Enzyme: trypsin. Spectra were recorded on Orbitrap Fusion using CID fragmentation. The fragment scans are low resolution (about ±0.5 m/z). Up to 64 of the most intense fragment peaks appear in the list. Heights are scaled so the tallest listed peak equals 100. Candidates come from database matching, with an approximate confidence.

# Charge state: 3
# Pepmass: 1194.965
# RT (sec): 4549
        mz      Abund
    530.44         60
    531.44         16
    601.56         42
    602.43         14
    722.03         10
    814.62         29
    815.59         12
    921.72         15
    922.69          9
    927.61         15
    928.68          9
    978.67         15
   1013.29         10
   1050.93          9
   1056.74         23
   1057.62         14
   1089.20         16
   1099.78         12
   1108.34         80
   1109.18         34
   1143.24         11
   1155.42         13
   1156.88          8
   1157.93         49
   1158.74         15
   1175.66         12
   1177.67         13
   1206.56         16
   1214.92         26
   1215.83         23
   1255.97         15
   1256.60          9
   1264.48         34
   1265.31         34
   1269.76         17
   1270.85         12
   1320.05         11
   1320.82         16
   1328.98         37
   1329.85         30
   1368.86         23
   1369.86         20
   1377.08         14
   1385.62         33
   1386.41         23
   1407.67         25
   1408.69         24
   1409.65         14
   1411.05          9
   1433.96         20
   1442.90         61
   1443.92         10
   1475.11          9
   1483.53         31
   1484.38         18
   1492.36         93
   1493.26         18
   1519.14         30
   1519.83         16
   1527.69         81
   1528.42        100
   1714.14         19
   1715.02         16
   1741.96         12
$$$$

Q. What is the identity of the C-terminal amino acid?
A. Lysine, symbol K.

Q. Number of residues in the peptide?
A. 27 residues in total.

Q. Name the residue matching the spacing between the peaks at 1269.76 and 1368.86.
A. Peak-to-peak difference 99.10; matches valine (V), residue mass 99.07.

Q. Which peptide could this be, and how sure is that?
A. {"[TMT6plex]-NHK[TMT6plex]EEMSQLTGQNSGDVNVEINVAPGK[TMT6plex]": 0.99}

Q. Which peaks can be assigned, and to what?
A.
mz,ion
530.44,y3
531.44,y3 iso1
601.56,y4
602.43,y4 iso1
722.03,b8(2+)
814.62,y6
815.59,y6 iso1
921.72,b12(2+)
927.61,y7
928.68,y7 iso1
978.67,b13(2+)
1050.93,b15(2+) or b25(3+)
1056.74,y8
1057.62,y8 iso1
1108.34,b16(2+)
1157.93,b17(2+)
1214.92,b18(2+)
1264.48,b19(2+)
1269.76,y10
1270.85,y10 iso1
1328.98,b20(2+)
1368.86,y11
1369.86,y11 iso1
1385.62,b21(2+)
1527.69,b24(2+)
1714.14,b11
1715.02,b11 iso1
1741.96,y15